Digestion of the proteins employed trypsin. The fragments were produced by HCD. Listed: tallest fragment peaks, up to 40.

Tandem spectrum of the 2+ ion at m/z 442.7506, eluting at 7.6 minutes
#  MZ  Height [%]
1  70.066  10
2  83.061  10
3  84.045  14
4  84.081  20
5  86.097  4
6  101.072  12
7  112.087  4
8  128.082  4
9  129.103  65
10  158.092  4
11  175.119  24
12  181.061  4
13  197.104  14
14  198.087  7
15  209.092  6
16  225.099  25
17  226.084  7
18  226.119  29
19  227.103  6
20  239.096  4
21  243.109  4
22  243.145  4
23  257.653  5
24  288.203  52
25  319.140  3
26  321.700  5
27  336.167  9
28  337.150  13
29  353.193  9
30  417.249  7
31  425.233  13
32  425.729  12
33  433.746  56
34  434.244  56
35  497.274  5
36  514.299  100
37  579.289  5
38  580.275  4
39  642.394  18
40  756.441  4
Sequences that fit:
1. QNKPELR, 99%
Chemical formula: C37H65N13O12
Theoretical neutral mass: 883.4876 Da
Cleavages seen: 6 of 6
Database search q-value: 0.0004
Neutral mass: 883.487 Da
Stretches of unproven order: none
Interpreted peaks: 175.119 y1 | 288.203 y2 | 417.249 y3 | 514.299 y4 | 257.653 y4++ | 642.394 y5 | 321.700 y5++ | 756.441 y6 | 243.109 b2 | 158.092 y1-NH3 | 497.274 y4-NH3 | 225.099 b2-H2O | 226.084 b2-NH3 | 353.193 b3-H2O | 226.119 b4-NH3++ | 579.289 b5-H2O | 580.275 b5-NH3 | 101.072 a1 | 433.746 parent-H2O++ | 209.092 internal-PE-H2O | 227.103 internal-PE | 243.145 internal-NK | 70.066 P immonium | 84.045 E-H2O immonium | 84.081 K-NH3 immonium | 86.097 L/I immonium | 112.087 R-NH3 immonium | 434.244 parent-H2O++ M+1